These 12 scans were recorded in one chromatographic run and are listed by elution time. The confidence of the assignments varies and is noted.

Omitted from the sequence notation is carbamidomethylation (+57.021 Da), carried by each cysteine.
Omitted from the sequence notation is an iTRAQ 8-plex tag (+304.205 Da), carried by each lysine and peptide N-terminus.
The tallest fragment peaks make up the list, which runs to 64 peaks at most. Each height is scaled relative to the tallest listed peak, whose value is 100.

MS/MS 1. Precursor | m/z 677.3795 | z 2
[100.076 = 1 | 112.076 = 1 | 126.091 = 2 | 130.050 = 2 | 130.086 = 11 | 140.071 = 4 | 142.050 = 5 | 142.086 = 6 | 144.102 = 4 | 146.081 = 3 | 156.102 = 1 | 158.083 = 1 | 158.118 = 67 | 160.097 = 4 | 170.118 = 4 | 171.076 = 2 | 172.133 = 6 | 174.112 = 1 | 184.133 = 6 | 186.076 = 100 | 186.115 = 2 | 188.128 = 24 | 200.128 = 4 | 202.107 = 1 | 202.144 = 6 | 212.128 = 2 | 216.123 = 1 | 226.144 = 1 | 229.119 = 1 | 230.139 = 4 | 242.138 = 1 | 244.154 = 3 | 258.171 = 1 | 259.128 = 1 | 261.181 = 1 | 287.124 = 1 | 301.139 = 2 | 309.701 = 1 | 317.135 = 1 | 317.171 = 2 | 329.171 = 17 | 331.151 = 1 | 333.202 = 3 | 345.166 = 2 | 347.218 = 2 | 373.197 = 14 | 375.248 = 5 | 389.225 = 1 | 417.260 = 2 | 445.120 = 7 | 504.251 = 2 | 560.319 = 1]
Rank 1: none found

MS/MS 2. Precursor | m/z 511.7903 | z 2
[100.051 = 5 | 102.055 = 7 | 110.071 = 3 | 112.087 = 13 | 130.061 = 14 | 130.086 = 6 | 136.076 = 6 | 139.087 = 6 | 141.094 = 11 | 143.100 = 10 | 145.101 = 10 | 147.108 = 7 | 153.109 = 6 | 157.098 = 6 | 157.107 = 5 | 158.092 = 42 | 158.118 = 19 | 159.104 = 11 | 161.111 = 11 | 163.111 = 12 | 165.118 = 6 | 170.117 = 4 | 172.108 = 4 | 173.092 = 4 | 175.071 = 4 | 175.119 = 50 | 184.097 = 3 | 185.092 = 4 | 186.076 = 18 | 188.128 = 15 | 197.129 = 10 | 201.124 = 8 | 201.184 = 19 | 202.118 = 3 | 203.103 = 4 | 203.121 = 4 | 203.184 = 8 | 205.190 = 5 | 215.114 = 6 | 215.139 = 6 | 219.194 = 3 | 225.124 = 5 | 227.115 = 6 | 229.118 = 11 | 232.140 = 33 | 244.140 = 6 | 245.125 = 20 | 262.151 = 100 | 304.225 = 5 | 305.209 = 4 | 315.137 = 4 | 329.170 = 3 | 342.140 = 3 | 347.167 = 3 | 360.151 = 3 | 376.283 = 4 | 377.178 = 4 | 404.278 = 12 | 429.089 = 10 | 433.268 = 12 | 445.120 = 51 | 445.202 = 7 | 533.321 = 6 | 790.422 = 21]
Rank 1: unidentified

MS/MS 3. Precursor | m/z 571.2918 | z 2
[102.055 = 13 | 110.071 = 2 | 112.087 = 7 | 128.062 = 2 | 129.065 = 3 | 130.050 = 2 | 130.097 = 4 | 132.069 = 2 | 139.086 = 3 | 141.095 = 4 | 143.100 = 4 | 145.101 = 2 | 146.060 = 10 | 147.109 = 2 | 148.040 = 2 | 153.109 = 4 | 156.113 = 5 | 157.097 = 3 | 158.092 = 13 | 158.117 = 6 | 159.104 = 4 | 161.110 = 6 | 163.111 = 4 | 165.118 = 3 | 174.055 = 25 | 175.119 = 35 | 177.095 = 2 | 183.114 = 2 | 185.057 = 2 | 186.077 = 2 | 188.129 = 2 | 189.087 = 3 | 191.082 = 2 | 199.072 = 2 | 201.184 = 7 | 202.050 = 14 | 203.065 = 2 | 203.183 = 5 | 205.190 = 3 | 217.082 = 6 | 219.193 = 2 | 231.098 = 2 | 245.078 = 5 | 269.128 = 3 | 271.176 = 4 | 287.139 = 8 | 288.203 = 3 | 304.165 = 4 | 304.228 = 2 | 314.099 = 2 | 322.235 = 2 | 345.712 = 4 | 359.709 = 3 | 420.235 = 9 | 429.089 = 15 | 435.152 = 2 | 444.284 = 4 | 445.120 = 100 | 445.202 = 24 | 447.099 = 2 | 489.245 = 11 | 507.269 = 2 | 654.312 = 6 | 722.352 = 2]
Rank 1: DSEAM[Oxidation]LR
Estimated confidence: 0.75
Lower-ranked matches: something unlisted - 0.25
Explained peaks: 102.06 = imm E, 112.09 = imm R-NH3, 158.09 = y1-NH3, 175.12 = y1, 271.18 = y2-NH3, 288.20 = y2, 420.24 = b1, 507.27 = b2, 722.35 = y6

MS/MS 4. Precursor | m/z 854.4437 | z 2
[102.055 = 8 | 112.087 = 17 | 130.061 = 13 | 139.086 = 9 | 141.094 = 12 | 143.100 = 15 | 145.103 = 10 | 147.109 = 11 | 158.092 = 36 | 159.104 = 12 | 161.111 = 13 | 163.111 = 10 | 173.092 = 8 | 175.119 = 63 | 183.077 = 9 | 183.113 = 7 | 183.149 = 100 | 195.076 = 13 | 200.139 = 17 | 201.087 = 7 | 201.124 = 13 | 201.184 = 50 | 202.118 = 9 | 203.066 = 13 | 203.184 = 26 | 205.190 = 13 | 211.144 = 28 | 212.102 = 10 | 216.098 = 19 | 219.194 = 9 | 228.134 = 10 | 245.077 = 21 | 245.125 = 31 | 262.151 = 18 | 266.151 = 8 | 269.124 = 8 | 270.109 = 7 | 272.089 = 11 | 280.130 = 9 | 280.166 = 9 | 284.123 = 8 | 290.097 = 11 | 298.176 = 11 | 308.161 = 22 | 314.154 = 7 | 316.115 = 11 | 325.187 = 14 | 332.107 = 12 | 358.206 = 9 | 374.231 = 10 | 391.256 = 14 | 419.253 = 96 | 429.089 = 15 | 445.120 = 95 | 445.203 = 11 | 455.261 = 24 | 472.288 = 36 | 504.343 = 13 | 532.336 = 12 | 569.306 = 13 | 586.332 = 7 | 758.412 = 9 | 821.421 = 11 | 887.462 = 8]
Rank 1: NLSSDEATNPISR
Estimated confidence: 0.99
Error: -0.8 ppm
Stretches of unproven order: S3-D5, A7-T8, P10-I11
Explained peaks: 102.06 = imm E, 112.09 = imm R-NH3, 158.09 = y1-NH3, 175.12 = y1, 245.13 = y2-NH3, 262.15 = y2, 272.09 = int. SSD-H2O, 280.17 = int. PIS-H2O, 290.10 = int. SSD, 298.18 = int. PIS, 316.12 = int. DEA, 325.19 = int. NPI, 332.11 = int. SDE, 358.21 = y3-NH3, 391.26 = a1, 419.25 = b1, 455.26 = y4-NH3, 472.29 = y4, 504.34 = a2, 532.34 = b2, 569.31 = y5-NH3, 586.33 = y5, 758.41 = y7, 821.42 = b5, 887.46 = y8

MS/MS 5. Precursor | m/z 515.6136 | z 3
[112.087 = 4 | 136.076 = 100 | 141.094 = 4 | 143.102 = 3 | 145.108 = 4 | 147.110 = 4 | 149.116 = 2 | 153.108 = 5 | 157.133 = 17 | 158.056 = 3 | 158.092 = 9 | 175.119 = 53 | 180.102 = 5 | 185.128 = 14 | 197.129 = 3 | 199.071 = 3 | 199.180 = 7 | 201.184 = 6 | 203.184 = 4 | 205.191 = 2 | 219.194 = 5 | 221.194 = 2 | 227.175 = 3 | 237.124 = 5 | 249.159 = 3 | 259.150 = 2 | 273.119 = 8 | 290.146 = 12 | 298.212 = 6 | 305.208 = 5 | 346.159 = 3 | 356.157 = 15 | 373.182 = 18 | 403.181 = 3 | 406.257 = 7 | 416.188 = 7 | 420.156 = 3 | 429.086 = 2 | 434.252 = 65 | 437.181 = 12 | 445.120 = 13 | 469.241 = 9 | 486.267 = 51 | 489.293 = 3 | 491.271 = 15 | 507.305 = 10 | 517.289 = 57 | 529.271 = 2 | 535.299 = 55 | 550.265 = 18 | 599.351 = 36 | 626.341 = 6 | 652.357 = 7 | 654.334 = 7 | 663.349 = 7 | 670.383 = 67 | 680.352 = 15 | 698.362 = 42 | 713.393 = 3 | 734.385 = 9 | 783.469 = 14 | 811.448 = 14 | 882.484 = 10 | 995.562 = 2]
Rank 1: ETYLAILM[Oxidation]DR
Estimated confidence: 0.99
Error: -2.1 ppm
Stretches of unproven order: none
Explained peaks: 112.09 = imm R-NH3, 136.08 = imm Y, 157.13 = int. LA-CO, 158.09 = y1-NH3, 175.12 = y1, 185.13 = int. LA, 199.18 = int. IL-CO, 227.18 = int. IL, 273.12 = y2-NH3, 290.15 = y2, 298.21 = int. LAI, 305.21 = intact tag, 373.18 = y3-CH4SO, 406.26 = a1, 420.16 = y3-NH3, 434.25 = b1, 437.18 = y3, 486.27 = y4-CH4SO, 507.31 = a2, 517.29 = b2-H2O, 535.30 = b2, 550.27 = y4, 599.35 = y5-CH4SO, 663.35 = y5, 670.38 = y6-CH4SO, 680.35 = b3-H2O, 698.36 = b3, 734.39 = y6, 783.47 = y7-CH4SO, 811.45 = b4, 882.48 = b5, 995.56 = b6

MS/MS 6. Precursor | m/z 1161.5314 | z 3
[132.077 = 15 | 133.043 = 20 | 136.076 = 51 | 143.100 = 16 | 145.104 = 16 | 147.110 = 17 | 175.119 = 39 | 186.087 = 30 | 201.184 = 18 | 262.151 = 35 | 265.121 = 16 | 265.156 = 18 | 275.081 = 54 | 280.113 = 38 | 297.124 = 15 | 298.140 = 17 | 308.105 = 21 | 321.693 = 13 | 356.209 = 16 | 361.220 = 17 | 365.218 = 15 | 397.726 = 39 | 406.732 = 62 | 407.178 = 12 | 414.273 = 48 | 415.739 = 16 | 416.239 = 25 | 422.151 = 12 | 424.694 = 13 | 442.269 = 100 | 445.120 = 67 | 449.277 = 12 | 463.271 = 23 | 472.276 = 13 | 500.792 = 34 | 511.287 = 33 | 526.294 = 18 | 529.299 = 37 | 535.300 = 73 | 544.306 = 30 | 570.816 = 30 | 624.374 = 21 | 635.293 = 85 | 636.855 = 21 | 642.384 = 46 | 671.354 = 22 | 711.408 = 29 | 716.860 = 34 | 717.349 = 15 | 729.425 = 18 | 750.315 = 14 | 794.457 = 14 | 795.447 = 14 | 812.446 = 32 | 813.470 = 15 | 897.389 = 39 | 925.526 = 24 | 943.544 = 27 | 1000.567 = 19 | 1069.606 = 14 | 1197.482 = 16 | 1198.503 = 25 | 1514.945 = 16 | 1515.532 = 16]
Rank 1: HSLSTLGSANCFVDSLYEGQDFDCNVSR
Estimated confidence: 0.99
Error: -2.8 ppm
Stretches of unproven order: A9-N10, F12-E18, G19-D21, C24-N25
Explained peaks: 133.04 = imm C(cam), 136.08 = imm Y, 175.12 = y1, 186.09 = int. AN, 262.15 = y2, 265.16 = b2++, 275.08 = int. NC, 280.11 = int. CF-CO, 308.11 = int. CF, 321.69 = b3++, 356.21 = b4-H2O++, 361.22 = y3, 365.22 = b4++, 406.73 = b5-H2O++, 407.18 = int. CFV, 414.27 = a1, 415.74 = b5++, 422.15 = int. NCF, 442.27 = b1, 463.27 = b6-H2O++, 472.28 = b6++, 500.79 = b7++, 511.29 = b2-H2O, 529.30 = b2, 535.30 = b8-H2O++, 544.31 = b8++, 570.82 = b9-H2O++, 624.37 = b3-H2O, 635.29 = y5, 636.86 = b10++, 642.38 = b3, 711.41 = b4-H2O, 716.86 = b11++, 729.43 = b4, 750.32 = y6, 812.45 = b5-H2O, 897.39 = y7, 925.53 = b6-H2O, 943.54 = b6, 1000.57 = b7, 1069.61 = b8-H2O, 1197.48 = y10, 1198.50 = y20++

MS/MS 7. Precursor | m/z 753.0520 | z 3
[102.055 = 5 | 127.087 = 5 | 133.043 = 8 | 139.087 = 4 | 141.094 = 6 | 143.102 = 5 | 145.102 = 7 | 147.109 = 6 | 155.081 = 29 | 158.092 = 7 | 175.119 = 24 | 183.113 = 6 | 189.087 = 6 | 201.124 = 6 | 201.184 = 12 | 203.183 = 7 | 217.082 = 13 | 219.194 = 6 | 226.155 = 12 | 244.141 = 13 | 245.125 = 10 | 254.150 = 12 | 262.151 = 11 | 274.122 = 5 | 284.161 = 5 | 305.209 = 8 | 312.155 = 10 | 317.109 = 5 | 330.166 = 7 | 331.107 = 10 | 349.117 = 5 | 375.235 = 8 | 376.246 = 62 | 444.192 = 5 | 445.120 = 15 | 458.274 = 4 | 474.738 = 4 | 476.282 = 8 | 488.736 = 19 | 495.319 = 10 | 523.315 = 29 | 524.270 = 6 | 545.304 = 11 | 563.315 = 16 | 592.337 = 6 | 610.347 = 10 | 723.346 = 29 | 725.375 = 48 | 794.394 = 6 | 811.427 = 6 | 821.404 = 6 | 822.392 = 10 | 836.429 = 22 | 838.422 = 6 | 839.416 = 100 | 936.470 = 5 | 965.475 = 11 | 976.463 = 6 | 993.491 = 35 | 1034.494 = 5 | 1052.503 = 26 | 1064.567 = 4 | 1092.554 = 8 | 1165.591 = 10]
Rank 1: AFSDNPGVLSELCSTLSR
Estimated confidence: 0.99
Error: -0.9 ppm
Stretches of unproven order: none
Explained peaks: 102.06 = imm E, 127.09 = int. PG-CO, 133.04 = imm C(cam), 155.08 = int. PG, 158.09 = y1-NH3, 175.12 = y1, 183.11 = int. LS-H2O, 189.09 = int. ST, 201.12 = int. LS, 217.08 = int. SE, 244.14 = y2-H2O, 245.13 = y2-NH3, 254.15 = int. PGV, 262.15 = y2, 274.12 = int. LC, 305.21 = intact tag, 312.16 = int. LSE-H2O, 317.11 = int. SDN, 330.17 = int. LSE, 331.11 = int. CST-H2O, 349.12 = int. CST, 375.24 = y3, 376.25 = b1, 458.27 = y4-H2O, 476.28 = y4, 495.32 = a2, 523.32 = b2, 545.30 = y5-H2O, 563.32 = y5, 592.34 = b3-H2O, 610.35 = b3, 723.35 = y6, 725.38 = b4, 811.43 = a5, 821.40 = b5-H2O, 822.39 = b5-NH3, 836.43 = y7, 839.42 = b5, 936.47 = b6, 965.48 = y8, 976.46 = b7-NH3, 993.49 = b7, 1034.49 = y9-H2O, 1052.50 = y9, 1064.57 = a8, 1092.55 = b8, 1165.59 = y10

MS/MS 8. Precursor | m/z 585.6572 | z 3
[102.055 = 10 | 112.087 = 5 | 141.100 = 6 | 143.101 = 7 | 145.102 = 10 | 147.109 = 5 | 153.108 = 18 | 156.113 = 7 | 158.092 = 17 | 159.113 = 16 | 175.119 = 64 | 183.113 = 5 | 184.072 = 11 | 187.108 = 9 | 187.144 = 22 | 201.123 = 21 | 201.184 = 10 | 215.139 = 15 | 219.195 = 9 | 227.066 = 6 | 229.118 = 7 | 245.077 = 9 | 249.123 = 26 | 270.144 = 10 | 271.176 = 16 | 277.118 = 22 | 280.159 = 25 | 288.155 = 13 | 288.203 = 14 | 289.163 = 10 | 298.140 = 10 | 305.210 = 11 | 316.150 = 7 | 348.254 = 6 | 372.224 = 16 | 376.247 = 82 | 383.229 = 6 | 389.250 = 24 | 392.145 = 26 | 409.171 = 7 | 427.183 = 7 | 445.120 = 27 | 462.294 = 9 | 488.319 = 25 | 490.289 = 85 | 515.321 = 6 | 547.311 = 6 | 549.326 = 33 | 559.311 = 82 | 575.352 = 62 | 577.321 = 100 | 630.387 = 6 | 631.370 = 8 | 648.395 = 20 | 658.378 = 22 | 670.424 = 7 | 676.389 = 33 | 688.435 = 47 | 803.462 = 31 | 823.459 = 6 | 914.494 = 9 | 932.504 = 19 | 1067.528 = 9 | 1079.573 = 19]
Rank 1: ANSVFEDLSVTLR
Estimated confidence: 0.99
Error: -1.1 ppm
Stretches of unproven order: none
Explained peaks: 102.06 = imm E, 112.09 = imm R-NH3, 158.09 = y1-NH3, 159.11 = int. SV-CO, 175.12 = y1, 183.11 = int. LS-H2O, 187.11 = int. SV, 187.14 = int. TL-CO, 201.12 = int. LS, 215.14 = int. TL, 227.07 = int. ED-H2O, 229.12 = int. DL, 245.08 = int. ED, 249.12 = int. FE-CO, 270.14 = int. SVT-H2O, 271.18 = y2-NH3, 277.12 = int. FE, 288.16 = int. SVT, 288.20 = y2, 298.14 = int. DLS-H2O, 305.21 = intact tag, 316.15 = int. DLS, 348.25 = a1, 372.22 = y3-NH3, 376.25 = b1, 389.25 = y3, 392.15 = int. FED, 462.29 = a2, 488.32 = y4, 490.29 = b2, 549.33 = a3, 559.31 = b3-H2O, 575.35 = y5, 577.32 = b3, 648.40 = a4, 658.38 = b4-H2O, 670.42 = y6-H2O, 676.39 = b4, 688.44 = y6, 803.46 = y7, 823.46 = b5, 914.49 = y8-H2O, 932.50 = y8, 1067.53 = b7, 1079.57 = y9

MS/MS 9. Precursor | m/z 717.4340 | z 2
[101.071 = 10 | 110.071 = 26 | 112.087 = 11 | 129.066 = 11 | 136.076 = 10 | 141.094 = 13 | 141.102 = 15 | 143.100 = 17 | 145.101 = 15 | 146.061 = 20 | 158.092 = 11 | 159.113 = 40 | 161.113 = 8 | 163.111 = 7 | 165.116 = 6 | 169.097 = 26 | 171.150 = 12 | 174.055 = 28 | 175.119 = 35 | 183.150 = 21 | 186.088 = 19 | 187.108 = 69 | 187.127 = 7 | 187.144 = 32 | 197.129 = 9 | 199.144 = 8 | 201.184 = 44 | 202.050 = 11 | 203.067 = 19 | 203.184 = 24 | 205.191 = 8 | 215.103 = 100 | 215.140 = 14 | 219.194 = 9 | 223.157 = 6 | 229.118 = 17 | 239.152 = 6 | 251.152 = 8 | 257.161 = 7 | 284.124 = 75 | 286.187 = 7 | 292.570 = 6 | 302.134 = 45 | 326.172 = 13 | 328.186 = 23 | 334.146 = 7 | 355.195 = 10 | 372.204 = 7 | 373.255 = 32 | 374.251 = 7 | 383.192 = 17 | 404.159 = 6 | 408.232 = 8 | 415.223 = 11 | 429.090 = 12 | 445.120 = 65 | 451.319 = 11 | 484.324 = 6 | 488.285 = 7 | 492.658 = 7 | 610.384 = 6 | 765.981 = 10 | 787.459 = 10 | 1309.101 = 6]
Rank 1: no peptide assigned

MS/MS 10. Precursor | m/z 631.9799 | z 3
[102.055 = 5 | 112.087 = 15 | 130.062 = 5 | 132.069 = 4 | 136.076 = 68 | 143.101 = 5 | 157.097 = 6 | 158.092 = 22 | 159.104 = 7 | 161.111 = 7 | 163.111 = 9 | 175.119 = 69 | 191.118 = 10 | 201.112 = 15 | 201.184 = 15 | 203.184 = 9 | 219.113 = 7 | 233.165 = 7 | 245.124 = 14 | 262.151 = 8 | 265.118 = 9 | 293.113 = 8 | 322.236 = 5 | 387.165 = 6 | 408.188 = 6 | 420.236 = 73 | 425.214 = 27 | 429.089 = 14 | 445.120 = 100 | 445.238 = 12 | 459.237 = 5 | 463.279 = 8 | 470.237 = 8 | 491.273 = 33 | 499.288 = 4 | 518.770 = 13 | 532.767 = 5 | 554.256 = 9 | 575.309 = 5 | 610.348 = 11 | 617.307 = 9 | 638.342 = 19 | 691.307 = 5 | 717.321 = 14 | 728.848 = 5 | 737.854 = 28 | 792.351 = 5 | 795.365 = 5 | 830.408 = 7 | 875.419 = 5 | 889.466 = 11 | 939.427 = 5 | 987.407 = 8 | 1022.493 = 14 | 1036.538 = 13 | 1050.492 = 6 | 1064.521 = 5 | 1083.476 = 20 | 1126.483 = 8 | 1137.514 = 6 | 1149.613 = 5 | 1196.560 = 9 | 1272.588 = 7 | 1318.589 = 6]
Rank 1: unidentified

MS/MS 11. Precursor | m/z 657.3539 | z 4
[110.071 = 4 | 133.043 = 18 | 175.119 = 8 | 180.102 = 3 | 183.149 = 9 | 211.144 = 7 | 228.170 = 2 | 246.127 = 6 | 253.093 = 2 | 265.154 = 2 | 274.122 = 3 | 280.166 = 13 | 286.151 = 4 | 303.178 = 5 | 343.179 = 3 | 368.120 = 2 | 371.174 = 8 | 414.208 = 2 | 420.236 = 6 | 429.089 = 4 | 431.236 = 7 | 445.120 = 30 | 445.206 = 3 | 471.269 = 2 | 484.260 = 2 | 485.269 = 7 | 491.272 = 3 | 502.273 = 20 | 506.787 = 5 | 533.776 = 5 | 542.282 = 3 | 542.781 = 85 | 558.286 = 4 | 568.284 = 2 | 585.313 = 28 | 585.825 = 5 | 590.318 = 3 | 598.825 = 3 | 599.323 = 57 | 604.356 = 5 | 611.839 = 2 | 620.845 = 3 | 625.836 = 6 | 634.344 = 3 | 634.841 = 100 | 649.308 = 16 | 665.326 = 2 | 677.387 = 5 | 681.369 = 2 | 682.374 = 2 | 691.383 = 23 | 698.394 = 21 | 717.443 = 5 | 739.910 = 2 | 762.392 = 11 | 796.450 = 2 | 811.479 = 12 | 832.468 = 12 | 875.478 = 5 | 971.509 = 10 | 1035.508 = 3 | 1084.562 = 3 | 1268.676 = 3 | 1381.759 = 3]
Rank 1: DALLDHDLALPLCLLM[Oxidation]AQQR
Estimated confidence: 0.99
Error: -2.3 ppm
Stretches of unproven order: none
Explained peaks: 110.07 = imm H, 133.04 = imm C(cam), 175.12 = y1, 183.15 = int. LP-CO, 211.14 = int. LP, 246.13 = int. LC-CO, 253.09 = int. DH, 274.12 = int. LC, 286.15 = y2-NH3, 303.18 = y2, 368.12 = int. DHD, 371.17 = int. PLC, 414.21 = y3-NH3, 420.24 = b1, 431.24 = y3, 484.26 = y4-H2O, 485.27 = b6++, 491.27 = b2, 502.27 = y4, 533.78 = b7-H2O++, 542.78 = b7++, 585.31 = y5-CH4SO, 590.32 = b8-H2O++, 599.32 = b8++, 604.36 = b3, 625.84 = b9-H2O++, 634.84 = b9++, 649.31 = y5, 682.37 = b10-H2O++, 691.38 = b10++, 698.39 = y6-CH4SO, 717.44 = b4, 739.91 = b11++, 762.39 = y6, 796.45 = b12++, 811.48 = y7-CH4SO, 832.47 = b5, 875.48 = y7, 971.51 = y8-CH4SO, 1035.51 = y8, 1084.56 = b7, 1268.68 = b9, 1381.76 = b10

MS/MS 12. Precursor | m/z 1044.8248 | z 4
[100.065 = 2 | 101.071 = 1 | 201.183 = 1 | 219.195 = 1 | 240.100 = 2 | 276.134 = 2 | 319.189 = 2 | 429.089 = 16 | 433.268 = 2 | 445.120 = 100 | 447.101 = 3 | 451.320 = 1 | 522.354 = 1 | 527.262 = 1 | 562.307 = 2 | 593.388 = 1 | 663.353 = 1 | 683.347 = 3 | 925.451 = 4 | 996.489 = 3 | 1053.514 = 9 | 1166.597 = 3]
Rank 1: none found

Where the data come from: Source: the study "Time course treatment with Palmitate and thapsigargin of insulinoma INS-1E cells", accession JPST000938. Sample source (organism): Rattus rattus. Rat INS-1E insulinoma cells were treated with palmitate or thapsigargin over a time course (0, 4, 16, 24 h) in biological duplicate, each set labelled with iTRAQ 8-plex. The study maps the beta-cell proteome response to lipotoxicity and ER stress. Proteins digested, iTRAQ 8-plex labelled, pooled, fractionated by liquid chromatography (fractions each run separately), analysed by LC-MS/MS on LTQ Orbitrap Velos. Conditions of this sample: material: INS-1E insulinoma cells; strain: INS-1E. The proteins underwent trypsin digestion. Run on LTQ Orbitrap Velos, fragmented with HCD.